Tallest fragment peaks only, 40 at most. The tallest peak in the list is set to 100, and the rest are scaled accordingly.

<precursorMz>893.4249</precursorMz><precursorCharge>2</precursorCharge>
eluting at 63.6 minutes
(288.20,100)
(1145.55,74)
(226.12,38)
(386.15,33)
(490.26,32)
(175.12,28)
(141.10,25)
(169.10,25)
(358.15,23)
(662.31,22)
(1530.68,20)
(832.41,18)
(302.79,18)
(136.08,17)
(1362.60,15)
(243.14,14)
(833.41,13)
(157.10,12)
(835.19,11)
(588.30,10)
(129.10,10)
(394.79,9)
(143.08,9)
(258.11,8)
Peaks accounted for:
m/z 141.10: PA-CO internal
m/z 143.08: b2
m/z 169.10: PA internal
m/z 175.12: y1
m/z 226.12: PAG internal
m/z 288.20: y2
m/z 386.15: PAGC(cam) internal
m/z 490.26: y4
m/z 662.31: y6
m/z 832.41: y8
m/z 1145.55: y11
m/z 1362.60: y13
m/z 1530.68: y15
Proposed sequence: AAIPAGC(cam)PSEGIGDSDIR, probability 99%
Modified residues: carbamidomethylation on C7; Precursor error: -0.6 ppm; Share of listed intensity explained: 75%; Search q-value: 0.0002; Source protein: Regulator of ribonuclease activity A (rraA, B4F169); Location: 113-130; Species: Proteus mirabilis; Residues the ladder does not order: P4-A5, G6-C7, P8-E10, G11-I12, G13-D14, S15-D16

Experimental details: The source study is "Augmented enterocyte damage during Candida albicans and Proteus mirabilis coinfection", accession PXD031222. Species listed for the study: Candida albicans and Proteus mirabilis HI4320. The sample: strain: HI4320; medium: KBM cell culture medium; treatment: none (unconditioned medium); time: 5 h. Digest: trypsin. Analysis was carried out on Q Exactive HF.